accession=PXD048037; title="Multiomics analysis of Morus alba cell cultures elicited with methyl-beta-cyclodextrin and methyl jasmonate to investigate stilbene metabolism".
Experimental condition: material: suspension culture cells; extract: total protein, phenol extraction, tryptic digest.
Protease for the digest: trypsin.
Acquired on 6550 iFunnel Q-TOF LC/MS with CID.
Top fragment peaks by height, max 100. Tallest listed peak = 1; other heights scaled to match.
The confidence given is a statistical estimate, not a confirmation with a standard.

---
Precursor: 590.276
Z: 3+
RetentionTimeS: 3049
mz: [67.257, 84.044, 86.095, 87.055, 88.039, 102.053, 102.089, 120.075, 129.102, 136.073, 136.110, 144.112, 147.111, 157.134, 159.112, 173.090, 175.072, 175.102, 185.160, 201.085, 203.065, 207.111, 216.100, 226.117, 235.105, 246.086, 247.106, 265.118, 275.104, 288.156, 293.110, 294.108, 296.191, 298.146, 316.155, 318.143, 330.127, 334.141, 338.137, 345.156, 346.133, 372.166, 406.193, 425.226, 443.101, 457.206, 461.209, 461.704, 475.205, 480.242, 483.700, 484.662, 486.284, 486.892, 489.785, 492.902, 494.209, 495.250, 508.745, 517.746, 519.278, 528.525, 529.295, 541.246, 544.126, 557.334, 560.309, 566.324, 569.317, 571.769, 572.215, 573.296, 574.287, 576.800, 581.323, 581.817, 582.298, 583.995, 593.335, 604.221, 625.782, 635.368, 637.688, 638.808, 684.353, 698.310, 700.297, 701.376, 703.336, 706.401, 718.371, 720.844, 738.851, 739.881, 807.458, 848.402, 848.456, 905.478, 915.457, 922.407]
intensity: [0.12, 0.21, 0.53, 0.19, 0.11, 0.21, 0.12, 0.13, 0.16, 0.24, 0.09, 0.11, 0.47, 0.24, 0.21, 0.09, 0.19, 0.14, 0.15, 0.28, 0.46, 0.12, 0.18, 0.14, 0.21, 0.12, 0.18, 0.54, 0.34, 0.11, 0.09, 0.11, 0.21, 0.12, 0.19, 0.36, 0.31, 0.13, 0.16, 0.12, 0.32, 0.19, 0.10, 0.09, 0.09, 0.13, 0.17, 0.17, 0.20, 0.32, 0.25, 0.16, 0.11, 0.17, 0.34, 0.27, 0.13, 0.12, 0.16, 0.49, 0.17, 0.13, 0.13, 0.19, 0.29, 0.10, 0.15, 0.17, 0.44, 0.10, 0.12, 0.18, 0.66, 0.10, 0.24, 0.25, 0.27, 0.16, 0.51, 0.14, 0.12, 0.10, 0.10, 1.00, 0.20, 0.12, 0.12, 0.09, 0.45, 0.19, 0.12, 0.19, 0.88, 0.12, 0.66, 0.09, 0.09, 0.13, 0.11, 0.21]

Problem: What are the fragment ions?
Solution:
- y1 +K, 147.111
- y4 +SFN, 495.250
- y8++, 461.209
- y9++ +L, 517.746
- y10++ +L, 574.287
- y11++ +E, 638.808
- y12++ +E, 703.336
- y13++ +A, 738.851
- y13+++, 492.902
- b2 +EY, 293.110
- b7, 848.402
- y1-H2O, 129.102
- y9-H2O++, 508.745
- b2-H2O, 275.104
- b3-H2O, 346.133
- b5-H2O, 604.221
- a1, 102.053
- a2, 265.118
- AEE internal, 330.127
- imm(E-H2O), 84.044
- imm(L/I), 86.095
- imm(N), 87.055
- imm(D), 88.039
- imm(Y), 136.073

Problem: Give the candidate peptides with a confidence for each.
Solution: EYAEELLSHSDSFNK 99%